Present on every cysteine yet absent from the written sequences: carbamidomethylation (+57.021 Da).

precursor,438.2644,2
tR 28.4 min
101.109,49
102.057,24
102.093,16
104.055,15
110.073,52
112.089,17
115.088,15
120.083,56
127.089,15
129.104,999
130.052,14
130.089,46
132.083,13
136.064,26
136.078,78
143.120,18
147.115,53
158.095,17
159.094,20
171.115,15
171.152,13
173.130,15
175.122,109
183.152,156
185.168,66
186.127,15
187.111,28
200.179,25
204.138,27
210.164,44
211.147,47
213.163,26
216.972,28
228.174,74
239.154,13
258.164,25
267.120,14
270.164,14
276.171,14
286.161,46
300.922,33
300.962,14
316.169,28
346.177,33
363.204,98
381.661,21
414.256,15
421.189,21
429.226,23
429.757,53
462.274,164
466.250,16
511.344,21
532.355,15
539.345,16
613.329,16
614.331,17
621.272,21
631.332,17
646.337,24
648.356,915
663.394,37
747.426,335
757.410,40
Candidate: KVWVSTR, 0.99
Mods: none
Calculated mass: 874.5025 Da
Mass error: +13.4 ppm
Bond coverage: 6 of 6
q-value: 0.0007
Source protein: Large ribosomal subunit protein bL28 (rpmB, A0A1D2KXN7)
Location: 46-52
Protein's organism: Brochothrix thermosphacta
Measured neutral mass: 874.514 Da
Order not fixed by the main ion series: none
Ion assignments:
101.109,a1
112.089,R-NH3 immonium
158.095,y1-NH3
159.094,W immonium
175.122,y1
187.111,VS internal
200.179,a2
210.164,b2-H2O
211.147,b2-NH3
228.174,b2
258.164,VW-CO internal
276.171,y2
286.161,VW internal
316.169,y5-NH3++
346.177,y3-NH3
363.204,y3
414.256,b3
462.274,y4
631.332,y5-NH3
648.356,y5
747.426,y6

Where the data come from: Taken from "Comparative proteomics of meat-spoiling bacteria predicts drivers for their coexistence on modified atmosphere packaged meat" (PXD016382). Experimental condition: material: bacterial cells; medium: meat simulation medium; time: exponential growth phase. The proteins underwent trypsin digestion. Instrument used: Q Exactive HF-X. Fragmentation used: HCD.